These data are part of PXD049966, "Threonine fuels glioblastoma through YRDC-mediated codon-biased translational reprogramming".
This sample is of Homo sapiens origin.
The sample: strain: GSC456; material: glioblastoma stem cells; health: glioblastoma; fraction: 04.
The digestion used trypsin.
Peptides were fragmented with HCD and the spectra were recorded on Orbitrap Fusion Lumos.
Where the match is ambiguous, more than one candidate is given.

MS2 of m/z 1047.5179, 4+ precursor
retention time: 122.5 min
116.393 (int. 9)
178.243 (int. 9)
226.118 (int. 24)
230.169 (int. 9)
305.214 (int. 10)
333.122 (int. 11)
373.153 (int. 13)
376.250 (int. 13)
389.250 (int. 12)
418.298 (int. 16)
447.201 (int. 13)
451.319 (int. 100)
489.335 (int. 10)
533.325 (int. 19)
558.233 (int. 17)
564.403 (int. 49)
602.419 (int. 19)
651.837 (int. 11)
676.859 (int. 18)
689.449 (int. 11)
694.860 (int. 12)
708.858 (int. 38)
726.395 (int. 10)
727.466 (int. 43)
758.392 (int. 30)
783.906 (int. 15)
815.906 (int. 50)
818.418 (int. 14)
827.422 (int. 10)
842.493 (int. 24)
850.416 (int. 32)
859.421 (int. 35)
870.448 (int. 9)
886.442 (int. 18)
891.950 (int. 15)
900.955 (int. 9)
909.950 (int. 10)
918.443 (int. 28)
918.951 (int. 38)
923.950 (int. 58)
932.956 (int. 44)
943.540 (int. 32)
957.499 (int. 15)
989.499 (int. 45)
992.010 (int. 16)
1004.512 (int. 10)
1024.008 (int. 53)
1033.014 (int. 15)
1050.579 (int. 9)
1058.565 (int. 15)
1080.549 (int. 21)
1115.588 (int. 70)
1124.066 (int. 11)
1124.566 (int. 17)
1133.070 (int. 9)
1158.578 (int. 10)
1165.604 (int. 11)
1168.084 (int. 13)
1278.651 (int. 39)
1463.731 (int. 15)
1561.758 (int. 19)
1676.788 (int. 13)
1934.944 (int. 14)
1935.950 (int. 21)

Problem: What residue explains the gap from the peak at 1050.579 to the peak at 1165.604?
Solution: The match is aspartate (D): gap 115.025, residue mass 115.027.

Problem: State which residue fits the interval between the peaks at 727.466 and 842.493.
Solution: Here the gap is 115.027, a match for aspartate (D) with its residue mass of 115.027.

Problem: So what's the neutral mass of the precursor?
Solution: Multiplying (m/z − 1.00728) by 4 gives a neutral mass of 4186.042 Da.

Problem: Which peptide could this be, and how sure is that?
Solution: [TMTpro]-ALLSVM[Oxidation]DDHNVDSFISLSSPQM[Oxidation]GQYGDTDYLK[TMTpro]
Probability: 99%

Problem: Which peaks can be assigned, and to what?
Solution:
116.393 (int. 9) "?"
178.243 (int. 9) "?"
226.118 (int. 24) "int(PQ)"
230.169 (int. 9) "?"
305.214 (int. 10) "intact tag"
333.122 (int. 11) "int(QM[Oxidation]G)"
373.153 (int. 13) "int(PQM[Oxidation])"
376.250 (int. 13) "b1"
389.250 (int. 12) "?"
418.298 (int. 16) "?"
447.201 (int. 13) "?"
451.319 (int. 100) "y1"
489.335 (int. 10) "b2"
533.325 (int. 19) "?"
558.233 (int. 17) "int(PQM[Oxidation]GQ)"
564.403 (int. 49) "y2"
602.419 (int. 19) "b3"
651.837 (int. 11) "b9 2+"
676.859 (int. 18) "?"
689.449 (int. 11) "b4"
694.860 (int. 12) "y9-H2O 2+"
708.858 (int. 38) "b10 2+"
726.395 (int. 10) "?"
727.466 (int. 43) "y3"
758.392 (int. 30) "b11 2+"
783.906 (int. 15) "?"
815.906 (int. 50) "b12 2+"
818.418 (int. 14) "?"
827.422 (int. 10) "?"
842.493 (int. 24) "y4"
850.416 (int. 32) "b13-H2O 2+"
859.421 (int. 35) "b13 2+"
870.448 (int. 9) "?"
886.442 (int. 18) "y13-CH4SO 2+"
891.950 (int. 15) "?"
900.955 (int. 9) "?"
909.950 (int. 10) "?"
918.443 (int. 28) "y13 2+"
918.951 (int. 38) "y13 2+ M+1"
923.950 (int. 58) "b14-H2O 2+"
932.956 (int. 44) "b14 2+"
943.540 (int. 32) "y5"
957.499 (int. 15) "?"
989.499 (int. 45) "b15 2+"
992.010 (int. 16) "?"
1004.512 (int. 10) "?"
1024.008 (int. 53) "b16-H2O 2+"
1033.014 (int. 15) "b16 2+"
1050.579 (int. 9) "b7"
1058.565 (int. 15) "y6"
1080.549 (int. 21) "b17-H2O 2+"
1115.588 (int. 70) "y7"
1124.066 (int. 11) "b18-H2O 2+"
1124.566 (int. 17) "b18-NH3 2+"
1133.070 (int. 9) "b18 2+"
1158.578 (int. 10) "?"
1165.604 (int. 11) "b8"
1168.084 (int. 13) "b19-NH3 2+"
1278.651 (int. 39) "y8"
1463.731 (int. 15) "y10"
1561.758 (int. 19) "?"
1676.788 (int. 13) "?"
1934.944 (int. 14) "?"
1935.950 (int. 21) "?"